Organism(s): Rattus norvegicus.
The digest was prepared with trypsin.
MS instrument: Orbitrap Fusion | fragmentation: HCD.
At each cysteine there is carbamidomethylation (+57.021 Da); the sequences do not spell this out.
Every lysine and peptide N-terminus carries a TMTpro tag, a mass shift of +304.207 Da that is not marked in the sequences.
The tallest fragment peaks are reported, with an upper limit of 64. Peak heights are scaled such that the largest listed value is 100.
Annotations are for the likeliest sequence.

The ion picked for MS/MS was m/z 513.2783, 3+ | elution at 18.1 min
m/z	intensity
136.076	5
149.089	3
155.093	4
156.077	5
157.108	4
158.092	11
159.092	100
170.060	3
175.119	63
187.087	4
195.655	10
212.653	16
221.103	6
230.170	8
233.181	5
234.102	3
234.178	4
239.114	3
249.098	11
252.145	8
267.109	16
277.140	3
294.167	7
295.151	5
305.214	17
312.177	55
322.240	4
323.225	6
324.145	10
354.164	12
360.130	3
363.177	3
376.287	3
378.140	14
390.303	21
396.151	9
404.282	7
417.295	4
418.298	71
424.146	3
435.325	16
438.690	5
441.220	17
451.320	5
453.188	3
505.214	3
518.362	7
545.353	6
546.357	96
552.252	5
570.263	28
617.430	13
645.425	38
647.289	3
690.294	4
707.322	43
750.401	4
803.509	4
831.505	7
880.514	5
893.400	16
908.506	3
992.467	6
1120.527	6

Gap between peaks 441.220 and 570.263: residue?
The gap equals 129.043 and corresponds to glutamate (E), which has a residue mass of 129.043.

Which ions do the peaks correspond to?
175.12 → y1 +R
312.18 → y2 +H
441.22 → y3 +E
570.26 → y4 +E
707.32 → y5 +H
354.16 → y5^2
893.40 → y6 +W
992.47 → y7 +V
1120.53 → y8 +Q
418.30 → b1 +I
546.36 → b2 +Q
645.43 → b3 +V
831.51 → b4 +W
157.11 → y1-H2O
158.09 → y1-NH3
294.17 → y2-H2O
295.15 → y2-NH3
552.25 → y4-H2O
690.29 → y5-NH3
438.69 → y6-NH3^2
390.30 → a1
518.36 → a2
617.43 → a3
803.51 → a4
239.11 → int(HE-CO)
249.10 → int(HE-H2O)
267.11 → int(HE)
324.15 → int(WH)
378.14 → int(HEE-H2O)
396.15 → int(HEE)
453.19 → int(WHE)
159.09 → imm W
305.21 → tag ion

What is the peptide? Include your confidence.
IQVWHEEHR
ID confidence: near certain